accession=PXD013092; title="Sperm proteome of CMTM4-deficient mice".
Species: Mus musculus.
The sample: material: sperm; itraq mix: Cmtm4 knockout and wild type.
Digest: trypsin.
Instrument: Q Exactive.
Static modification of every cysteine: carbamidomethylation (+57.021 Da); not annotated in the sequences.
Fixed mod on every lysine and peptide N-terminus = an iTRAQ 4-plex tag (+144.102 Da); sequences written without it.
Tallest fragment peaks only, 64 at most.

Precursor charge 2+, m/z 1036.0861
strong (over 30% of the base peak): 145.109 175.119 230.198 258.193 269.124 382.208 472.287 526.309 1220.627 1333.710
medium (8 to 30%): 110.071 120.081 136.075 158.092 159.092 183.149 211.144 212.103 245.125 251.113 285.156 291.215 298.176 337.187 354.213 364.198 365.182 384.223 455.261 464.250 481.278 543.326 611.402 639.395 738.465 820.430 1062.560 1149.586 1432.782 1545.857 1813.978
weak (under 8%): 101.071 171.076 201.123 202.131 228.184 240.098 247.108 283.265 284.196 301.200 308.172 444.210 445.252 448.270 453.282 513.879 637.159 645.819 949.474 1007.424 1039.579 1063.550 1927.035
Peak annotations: 145.109 -> whole tag, 269.124 -> int(PNG), 175.119 -> y1, 258.193 -> b1, 382.208 -> int(PNGL), 1220.627 -> y11, 526.309 -> b4, 1333.710 -> y12, 472.287 -> y4, 230.198 -> a1, 1149.586 -> y10, 820.430 -> y7, 639.395 -> b5, 1432.782 -> y13, 455.261 -> y4-17, 543.326 -> y5, 1813.978 -> y17, 738.465 -> b6, 212.103 -> int(PN), 211.144 -> int(PL), 481.278 -> int(PNGLV), 136.075 -> Y immonium, 611.402 -> a5, 183.149 -> int(PL-28), 1062.560 -> y9, 285.156 -> int(NGL), 158.092 -> y1-17, 245.125 -> y2-17, 384.223 -> int(NGLV), 1545.857 -> y14, 298.176 -> int(PLS), 949.474 -> y8, 284.196 -> int(VIA), 201.123 -> int(SL), 444.210 -> int(SLEN)
Shortlist:
* LPNGLVIASLENYAPLSR: 0.99
Molecular formula: C91[13C]3H155N24[15N]O27; Explained intensity: 76%; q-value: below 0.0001; Protein: Cytochrome b-c1 complex subunit 2, mitochondrial (Uqcrc2, Q9DB77); Residues: 43-60; Taxon: Mus musculus; Measured neutral mass: 2070.158 Da; Residues the ladder does not order: P2-G4, N12-Y13, P15-S17